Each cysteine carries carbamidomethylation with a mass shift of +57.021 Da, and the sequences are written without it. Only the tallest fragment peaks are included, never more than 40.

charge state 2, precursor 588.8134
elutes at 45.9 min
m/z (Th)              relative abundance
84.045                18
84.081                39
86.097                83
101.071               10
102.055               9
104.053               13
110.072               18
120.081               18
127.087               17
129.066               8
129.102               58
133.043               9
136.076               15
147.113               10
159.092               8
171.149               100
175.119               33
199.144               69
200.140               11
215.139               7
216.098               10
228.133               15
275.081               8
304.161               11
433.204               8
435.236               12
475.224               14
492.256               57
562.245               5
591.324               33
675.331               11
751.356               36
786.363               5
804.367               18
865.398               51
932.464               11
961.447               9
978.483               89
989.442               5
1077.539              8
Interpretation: VVLNCVGPYR [confident]
Modified residues: only the fixed ones | Theoretical neutral mass: 1175.6121 Da | Precursor error: +0.1 ppm | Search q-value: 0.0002 | From protein: Saccharopine dehydrogenase NADP binding domain-containing protein (DPMN_088343, A0A9D4KTX7) | Residues: 87-96 | Species: Dreissena polymorpha | Measured neutral mass: 1175.612 Da
Annotated peaks: 86.097 [L/I immonium], 133.043 [C(cam) immonium], 136.076 [Y immonium], 171.149 [a2], 175.119 [y1], 199.144 [b2], 200.140 [LN-CO internal], 228.133 [LN internal], 275.081 [NC internal], 433.204 [y7^2], 435.236 [y3], 492.256 [y4], 591.324 [y5], 751.356 [y6], 865.398 [y7], 978.483 [y8]

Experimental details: Source species: Dreissena polymorpha. Proteolytic enzyme: trypsin. These spectra were measured on Q Exactive HF.